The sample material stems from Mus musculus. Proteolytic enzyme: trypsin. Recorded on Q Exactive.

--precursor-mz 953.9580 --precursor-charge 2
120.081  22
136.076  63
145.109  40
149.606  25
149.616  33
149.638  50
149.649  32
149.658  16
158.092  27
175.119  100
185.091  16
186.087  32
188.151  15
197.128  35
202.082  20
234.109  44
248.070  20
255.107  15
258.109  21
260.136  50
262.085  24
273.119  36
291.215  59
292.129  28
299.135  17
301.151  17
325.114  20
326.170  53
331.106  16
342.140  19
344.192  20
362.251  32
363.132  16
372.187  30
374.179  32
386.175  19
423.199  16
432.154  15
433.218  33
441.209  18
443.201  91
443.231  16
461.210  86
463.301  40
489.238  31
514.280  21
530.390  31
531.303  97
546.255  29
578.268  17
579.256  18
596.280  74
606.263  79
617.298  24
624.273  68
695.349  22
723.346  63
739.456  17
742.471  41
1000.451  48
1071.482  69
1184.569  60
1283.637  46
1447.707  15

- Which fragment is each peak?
  175.119 y1 | 489.238 y4 | 617.298 y5 | 1000.451 y8 | 1071.482 y9 | 1184.569 y10 | 1283.637 y11 | 260.136 b1 | 374.179 b2 | 461.210 b3 | 624.273 b4 | 723.346 b5 | 158.092 y1-17 | 443.201 b3-18 | 606.263 b4-18 | 433.218 a3 | 596.280 a4 | 695.349 a5 | 186.087 internal-AN | 202.082 internal-NS | 292.129 internal-YQ | 136.076 Y immonium | 145.109 intact tag

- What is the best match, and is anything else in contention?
  (itraq4)-DNSYVIAGYYQANER
ID confidence: very strong
Could also be: none in contention

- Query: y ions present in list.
  y1, y4, y5, y8, y9, y10 and y11.